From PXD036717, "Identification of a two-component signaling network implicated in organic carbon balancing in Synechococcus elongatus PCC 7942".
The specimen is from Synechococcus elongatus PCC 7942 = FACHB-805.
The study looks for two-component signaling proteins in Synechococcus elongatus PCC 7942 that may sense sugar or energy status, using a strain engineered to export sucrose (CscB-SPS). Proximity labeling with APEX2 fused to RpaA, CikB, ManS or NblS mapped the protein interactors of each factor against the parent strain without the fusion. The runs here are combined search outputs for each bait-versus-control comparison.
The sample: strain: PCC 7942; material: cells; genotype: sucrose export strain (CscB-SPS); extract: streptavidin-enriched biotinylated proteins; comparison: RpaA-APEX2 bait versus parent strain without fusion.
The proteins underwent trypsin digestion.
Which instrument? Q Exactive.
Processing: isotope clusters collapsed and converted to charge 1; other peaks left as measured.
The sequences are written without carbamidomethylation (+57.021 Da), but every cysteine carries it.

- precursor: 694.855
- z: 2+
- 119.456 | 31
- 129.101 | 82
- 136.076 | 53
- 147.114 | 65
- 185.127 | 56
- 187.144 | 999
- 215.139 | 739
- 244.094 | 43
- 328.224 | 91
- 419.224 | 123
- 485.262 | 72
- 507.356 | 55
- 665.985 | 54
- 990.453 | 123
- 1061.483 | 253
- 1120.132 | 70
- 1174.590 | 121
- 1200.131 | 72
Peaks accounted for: 187.144 a(2); 215.139 b(2); 1061.483 y(10); 990.453 y(9); 419.224 y(4); 1174.590 y(11); 328.224 b(3); 129.101 y(1)-H2O; 147.114 y(1); 185.127 LA internal; 244.094 DQ internal
Candidates: {"TLLADQAQESGQK": 0.90}
Modified residues: none; Chemical formula: C57H97N17O23; Explained intensity: 87%; Cleavages seen: 5 of 12; Protein: Uncharacterized protein (Synpcc7942_0013, Q31SC4); Protein positions: 154-166; Species: Synechococcus elongatus; Order not fixed by the main ion series: T1-L2, D5-E9, S10-Q12